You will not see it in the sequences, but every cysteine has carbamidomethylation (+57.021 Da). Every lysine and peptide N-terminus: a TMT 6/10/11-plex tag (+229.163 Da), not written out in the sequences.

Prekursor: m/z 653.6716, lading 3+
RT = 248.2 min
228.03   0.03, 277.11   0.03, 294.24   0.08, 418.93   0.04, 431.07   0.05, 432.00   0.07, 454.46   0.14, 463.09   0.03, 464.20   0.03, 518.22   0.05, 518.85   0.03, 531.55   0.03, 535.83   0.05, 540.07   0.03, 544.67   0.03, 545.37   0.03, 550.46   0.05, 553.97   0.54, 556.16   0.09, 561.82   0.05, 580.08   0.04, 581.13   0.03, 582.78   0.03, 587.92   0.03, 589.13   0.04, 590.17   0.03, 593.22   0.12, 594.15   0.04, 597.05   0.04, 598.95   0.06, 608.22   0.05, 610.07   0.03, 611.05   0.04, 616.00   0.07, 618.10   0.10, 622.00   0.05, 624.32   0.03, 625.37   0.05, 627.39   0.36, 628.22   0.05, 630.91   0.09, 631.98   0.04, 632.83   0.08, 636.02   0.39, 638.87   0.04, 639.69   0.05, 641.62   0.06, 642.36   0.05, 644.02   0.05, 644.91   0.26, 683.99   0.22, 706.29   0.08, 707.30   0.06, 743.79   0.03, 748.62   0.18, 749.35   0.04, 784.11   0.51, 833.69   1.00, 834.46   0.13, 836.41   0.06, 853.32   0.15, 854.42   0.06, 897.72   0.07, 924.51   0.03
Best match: QTTFEAQAFLEAVQF [good, 90%]
Modified residues: only the fixed ones
Molecular formula: C88[13C]4H136N19[15N]O27
Theoretical neutral mass: 1957.9988 Da
Intensity explained: 55%
Protein match: Protein Niban 1 (Niban1, Q9ESN0)
Precursor neutral mass: 1957.993 Da
Termini: one end was not made by the enzyme
Order taken from the database: Q1-E5, Q14-F15
Fragment ions:
228.03   0.03 <?>, 277.11   0.03 <?>, 294.24   0.08 <y(2)>, 418.93   0.04 <?>, 431.07   0.05 <?>, 432.00   0.07 <?>, 454.46   0.14 <b(6)++>, 463.09   0.03 <?>, 464.20   0.03 <y(4)>, 518.22   0.05 <?>, 518.85   0.03 <?>, 531.55   0.03 <?>, 535.83   0.05 <?>, 540.07   0.03 <?>, 544.67   0.03 <?>, 545.37   0.03 <?>, 550.46   0.05 <?>, 553.97   0.54 <b(8)++>, 556.16   0.09 <?>, 561.82   0.05 <?>, 580.08   0.04 <?>, 581.13   0.03 <?>, 582.78   0.03 <?>, 587.92   0.03 <?>, 589.13   0.04 <?>, 590.17   0.03 <?>, 593.22   0.12 <y(5)>, 594.15   0.04 <y(5) iso1>, 597.05   0.04 <?>, 598.95   0.06 <?>, 608.22   0.05 <?>, 610.07   0.03 <?>, 611.05   0.04 <?>, 616.00   0.07 <?>, 618.10   0.10 <?>, 622.00   0.05 <?>, 624.32   0.03 <?>, 625.37   0.05 <?>, 627.39   0.36 <b(9)++>, 628.22   0.05 <?>, 630.91   0.09 <?>, 631.98   0.04 <?>, 632.83   0.08 <?>, 636.02   0.39 <?>, 638.87   0.04 <?>, 639.69   0.05 <?>, 641.62   0.06 <?>, 642.36   0.05 <?>, 644.02   0.05 <?>, 644.91   0.26 <?>, 683.99   0.22 <b(10)++>, 706.29   0.08 <y(6)>, 707.30   0.06 <?>, 743.79   0.03 <?>, 748.62   0.18 <b(11)++>, 749.35   0.04 <?>, 784.11   0.51 <b(12)++>, 833.69   1.00 <b(13)++>, 834.46   0.13 <?>, 836.41   0.06 <b(5)>, 853.32   0.15 <y(7)>, 854.42   0.06 <y(7) iso1>, 897.72   0.07 <?>, 924.51   0.03 <y(8)>

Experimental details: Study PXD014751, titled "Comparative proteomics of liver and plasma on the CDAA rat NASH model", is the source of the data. Origin (species): Rattus norvegicus. The sample: strain: Han Wistar (RjHan:WI); time: 12 weeks on diet; diet: CDAA and CSAA animals mixed in one TMT plex. Protein digestion was performed with trypsin. Spectra from Orbitrap Fusion Lumos, fragmentation method CID. Expect fragment mass errors of up to 0.5 m/z.